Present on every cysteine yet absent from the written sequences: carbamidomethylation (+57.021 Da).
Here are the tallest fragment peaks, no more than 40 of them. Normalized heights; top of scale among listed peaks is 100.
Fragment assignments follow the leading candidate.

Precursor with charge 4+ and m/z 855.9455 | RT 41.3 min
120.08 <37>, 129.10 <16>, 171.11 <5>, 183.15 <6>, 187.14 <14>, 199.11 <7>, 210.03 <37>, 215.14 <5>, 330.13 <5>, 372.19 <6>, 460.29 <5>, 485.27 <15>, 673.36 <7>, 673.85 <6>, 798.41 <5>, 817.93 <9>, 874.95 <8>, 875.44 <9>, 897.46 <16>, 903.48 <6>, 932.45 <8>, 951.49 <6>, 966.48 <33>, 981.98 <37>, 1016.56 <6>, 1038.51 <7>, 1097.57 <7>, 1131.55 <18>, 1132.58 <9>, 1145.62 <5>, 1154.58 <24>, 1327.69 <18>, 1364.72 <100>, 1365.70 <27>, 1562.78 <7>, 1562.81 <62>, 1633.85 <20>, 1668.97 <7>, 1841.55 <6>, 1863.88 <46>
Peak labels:
| m/z | ion |
|---|---|
| 460.29 | y4 |
| 1097.57 | y9 |
| 1154.58 | y10 +G |
| 1364.72 | y12 +PL |
| 1562.81 | y14 +PT |
| 1633.85 | y15 +A |
| 874.95 | y16^2 +D |
| 1863.88 | y17 +D |
| 932.45 | y17^2 |
| 981.98 | y18^2 +V |
| 1145.62 | y21^2 +LTL |
| 372.19 | b4 |
| 485.27 | b5 +I |
| 798.41 | b8 +PTD |
| 897.46 | b9 +V |
| 1131.55 | b11 +SF |
| 673.36 | b13^2 +LT |
| 129.10 | y1-H2O |
| 673.85 | y12-H2O^2 |
| 966.48 | b10-H2O |
| 1327.69 | b13-H2O |
| 171.11 | internal LG |
| 187.14 | internal LT-CO |
| 199.11 | internal PT |
| 215.14 | internal LT |
| 330.13 | internal VDD |
| 120.08 | imm F |
Candidate: AGDKIPTDVSFLTLVDDAPTPLGFDDIFANKK (prob. 90%)
Modified residues: none | Molecular formula: C156H242N36O50 | Mass error: +0.8 ppm | Explained intensity: 79% | Bond coverage: 15 of 31 | Neutral mass: 3419.753 Da

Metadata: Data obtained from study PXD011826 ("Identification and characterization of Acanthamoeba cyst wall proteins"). In terms of species, the sample is from Acanthamoeba castellanii str. Neff. Proteomic identification of cyst wall proteins of Acanthamoeba castellanii from purified mature cyst walls. Biological replicates were digested in solution or in gel with trypsin or chymotrypsin and analysed by LC-MS/MS to identify lectin families. Sample details: strain: Neff; material: purified mature cyst walls. The enzyme used for digestion was trypsin.